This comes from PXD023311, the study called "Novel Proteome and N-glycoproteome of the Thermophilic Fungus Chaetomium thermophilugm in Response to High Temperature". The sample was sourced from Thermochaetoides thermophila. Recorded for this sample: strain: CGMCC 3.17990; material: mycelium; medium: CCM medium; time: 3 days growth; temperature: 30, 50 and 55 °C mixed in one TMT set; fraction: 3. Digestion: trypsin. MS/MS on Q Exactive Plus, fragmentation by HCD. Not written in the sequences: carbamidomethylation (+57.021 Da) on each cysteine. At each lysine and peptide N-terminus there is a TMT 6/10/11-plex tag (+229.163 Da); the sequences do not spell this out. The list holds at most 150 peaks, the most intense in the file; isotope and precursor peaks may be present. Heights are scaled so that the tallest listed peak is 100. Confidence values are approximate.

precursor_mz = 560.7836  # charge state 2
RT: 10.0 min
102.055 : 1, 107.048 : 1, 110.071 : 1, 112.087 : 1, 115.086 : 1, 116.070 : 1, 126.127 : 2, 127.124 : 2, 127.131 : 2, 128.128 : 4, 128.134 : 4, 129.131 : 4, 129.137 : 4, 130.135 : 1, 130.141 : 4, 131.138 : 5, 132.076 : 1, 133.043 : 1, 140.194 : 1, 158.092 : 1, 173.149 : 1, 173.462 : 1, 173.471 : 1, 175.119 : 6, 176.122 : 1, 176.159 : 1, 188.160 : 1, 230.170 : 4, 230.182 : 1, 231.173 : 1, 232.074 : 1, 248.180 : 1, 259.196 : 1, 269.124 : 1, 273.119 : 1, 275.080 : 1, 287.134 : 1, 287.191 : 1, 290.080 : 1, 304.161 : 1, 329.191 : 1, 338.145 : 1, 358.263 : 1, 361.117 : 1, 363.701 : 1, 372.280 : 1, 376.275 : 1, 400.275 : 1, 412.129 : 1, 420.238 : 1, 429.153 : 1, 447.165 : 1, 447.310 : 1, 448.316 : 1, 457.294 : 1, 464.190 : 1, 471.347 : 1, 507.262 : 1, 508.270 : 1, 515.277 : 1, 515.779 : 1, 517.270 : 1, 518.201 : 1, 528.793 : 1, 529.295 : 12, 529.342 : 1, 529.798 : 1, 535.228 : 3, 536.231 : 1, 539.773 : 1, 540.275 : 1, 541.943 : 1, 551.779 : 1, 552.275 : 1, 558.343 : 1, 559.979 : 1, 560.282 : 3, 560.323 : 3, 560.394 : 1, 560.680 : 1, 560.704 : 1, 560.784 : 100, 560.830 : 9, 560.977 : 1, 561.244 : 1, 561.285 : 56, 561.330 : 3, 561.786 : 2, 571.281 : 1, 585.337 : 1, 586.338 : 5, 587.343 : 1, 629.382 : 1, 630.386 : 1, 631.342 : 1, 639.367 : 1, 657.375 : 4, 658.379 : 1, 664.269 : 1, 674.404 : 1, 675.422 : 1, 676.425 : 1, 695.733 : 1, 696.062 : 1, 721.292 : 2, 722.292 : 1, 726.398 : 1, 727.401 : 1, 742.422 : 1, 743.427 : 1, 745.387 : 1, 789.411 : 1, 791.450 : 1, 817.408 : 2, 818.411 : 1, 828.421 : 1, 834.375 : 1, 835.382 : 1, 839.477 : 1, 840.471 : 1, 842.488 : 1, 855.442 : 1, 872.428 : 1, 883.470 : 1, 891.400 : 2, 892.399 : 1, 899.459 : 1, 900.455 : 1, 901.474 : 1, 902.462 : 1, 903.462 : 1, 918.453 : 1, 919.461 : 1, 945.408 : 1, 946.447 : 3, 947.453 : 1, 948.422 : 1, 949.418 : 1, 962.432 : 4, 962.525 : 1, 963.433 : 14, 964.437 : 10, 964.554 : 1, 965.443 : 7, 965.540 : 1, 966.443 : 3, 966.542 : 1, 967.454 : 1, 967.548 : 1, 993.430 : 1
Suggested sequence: GLGEACER
How sure: high
Modifications: only the fixed ones
Molecular formula: C42[13C]4H78N13[15N]O16S
Theoretical neutral mass: 1119.5545 Da
Share of listed intensity explained: 52%
Cleavages seen: 7 of 7
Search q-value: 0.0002
Source protein: III C-methyltransferase-like protein (CTHT_0001170, G0RZ00)
Protein positions: 201-208
Organism: Chaetomium thermophilum
Marked peaks:
Imm-E: 102.055
Imm-R-NH3: 112.087
reporter ion: 126.127
reporter ion: 127.124
reporter ion: 127.131
reporter ion: 128.128
reporter ion: 128.134
reporter ion: 129.131
reporter ion: 129.137
reporter ion: 130.135
reporter ion: 130.141
reporter ion: 131.138
Imm-C(cam): 133.043
y(1)-NH3: 158.092
y(1): 175.119
y(1) 13C: 176.122
intact tag: 230.170
intact tag 13C: 231.173
a(1): 259.196
y(2)-NH3: 287.134
b(1): 287.191
y(2): 304.161
EAC internal: 361.117
a(2): 372.280
b(2): 400.275
y(3)-NH3: 447.165
b(3): 457.294
y(3): 464.190
y(4)-NH3: 518.201
y(4): 535.228
y(4) 13C: 536.231
parent-H2O++: 551.779
a(4): 558.343
parent++: 560.784
b(4): 586.338
b(4) 13C: 587.343
a(5): 629.382
a(5) 13C: 630.386
b(5)-H2O: 639.367
b(5): 657.375
b(5) 13C: 658.379
y(5): 664.269
y(6): 721.292
y(6) 13C: 722.292
a(6): 789.411
b(6): 817.408
b(6) 13C: 818.411
y(7): 834.375
y(7) 13C: 835.382
a(7): 918.453
a(7) 13C: 919.461
b(7): 946.447
b(7) 13C: 947.453